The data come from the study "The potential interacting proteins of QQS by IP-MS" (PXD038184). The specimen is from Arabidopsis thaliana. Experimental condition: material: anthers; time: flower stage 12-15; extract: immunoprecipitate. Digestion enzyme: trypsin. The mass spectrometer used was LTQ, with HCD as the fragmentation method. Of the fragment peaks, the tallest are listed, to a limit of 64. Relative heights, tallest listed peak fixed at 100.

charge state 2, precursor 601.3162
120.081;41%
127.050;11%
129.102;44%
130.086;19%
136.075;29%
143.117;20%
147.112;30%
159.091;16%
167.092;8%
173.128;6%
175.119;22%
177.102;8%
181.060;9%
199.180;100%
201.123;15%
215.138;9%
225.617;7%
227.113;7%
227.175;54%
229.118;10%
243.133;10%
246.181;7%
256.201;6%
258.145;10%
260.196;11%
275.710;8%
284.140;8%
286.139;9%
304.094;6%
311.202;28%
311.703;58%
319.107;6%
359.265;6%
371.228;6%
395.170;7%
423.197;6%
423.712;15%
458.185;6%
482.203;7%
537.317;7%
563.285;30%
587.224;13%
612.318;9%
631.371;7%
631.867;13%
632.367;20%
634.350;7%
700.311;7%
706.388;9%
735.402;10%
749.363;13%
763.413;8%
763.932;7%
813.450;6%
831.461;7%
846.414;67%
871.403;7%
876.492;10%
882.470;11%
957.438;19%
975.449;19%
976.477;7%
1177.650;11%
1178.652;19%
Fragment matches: 147.112 y1 +K; 260.196 y2 +L; 563.285 y4 +C(+71.04)E; 749.363 y5 +W; 846.414 y6 +P; 423.712 y6(2+); 975.449 y7 +E; 227.175 b2 +LL; 129.102 y1-H2O; 130.086 y1-NH3; 371.228 y3-H2O; 957.438 y7-H2O; 199.180 a2; 458.185 internal-PWC(+71.04); 587.224 internal-EPWC(+71.04); 700.311 internal-PWC(+71.04)EL; 159.091 imm. W
Candidate: LLEPWC(+71.04)ELK (75%)